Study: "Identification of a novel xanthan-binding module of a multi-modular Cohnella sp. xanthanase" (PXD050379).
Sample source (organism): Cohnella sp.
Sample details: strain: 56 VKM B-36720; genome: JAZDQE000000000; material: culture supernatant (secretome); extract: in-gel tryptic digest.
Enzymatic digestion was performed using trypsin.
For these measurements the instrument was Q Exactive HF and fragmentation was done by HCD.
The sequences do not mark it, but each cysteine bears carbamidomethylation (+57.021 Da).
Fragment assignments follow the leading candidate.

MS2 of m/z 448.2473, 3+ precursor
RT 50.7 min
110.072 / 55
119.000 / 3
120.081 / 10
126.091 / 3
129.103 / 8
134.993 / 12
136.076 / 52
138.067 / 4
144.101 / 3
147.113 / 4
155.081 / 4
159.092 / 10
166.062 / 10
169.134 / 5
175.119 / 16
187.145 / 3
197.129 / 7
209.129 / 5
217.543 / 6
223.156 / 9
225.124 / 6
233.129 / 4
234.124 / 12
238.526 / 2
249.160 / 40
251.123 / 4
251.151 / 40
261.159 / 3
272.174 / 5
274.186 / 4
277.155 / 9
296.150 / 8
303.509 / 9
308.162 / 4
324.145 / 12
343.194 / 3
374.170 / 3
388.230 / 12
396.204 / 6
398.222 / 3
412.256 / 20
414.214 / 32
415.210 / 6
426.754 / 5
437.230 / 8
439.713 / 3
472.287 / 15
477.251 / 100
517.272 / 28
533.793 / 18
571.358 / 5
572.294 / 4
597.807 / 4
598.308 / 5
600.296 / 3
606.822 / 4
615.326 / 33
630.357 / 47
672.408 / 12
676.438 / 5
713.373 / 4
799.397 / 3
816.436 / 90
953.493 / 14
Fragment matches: y1 175.119; y2 274.186; y3 388.230; y4 517.272; y5 630.357; y6 816.436; y7 953.493; y7++ 477.251; y8++ 533.793; y9++ 615.326; b2 277.155; b5 713.373; a2 249.160; int LH-CO 223.156; int LH 251.151; int HW-CO 296.150; int HW 324.145; int YLH 414.214; int LHW 437.230; int YLHW 600.296; imm H 110.072; imm Y 136.076; imm W 159.092
Proposed peptide: IYLHWIENVR
Certainty: 0.99
Modifications: none
Calculated mass: 1341.7194 Da
Precursor error: +0.5 ppm
Bonds covered: 9 of 9
Order not shown by the fragments: none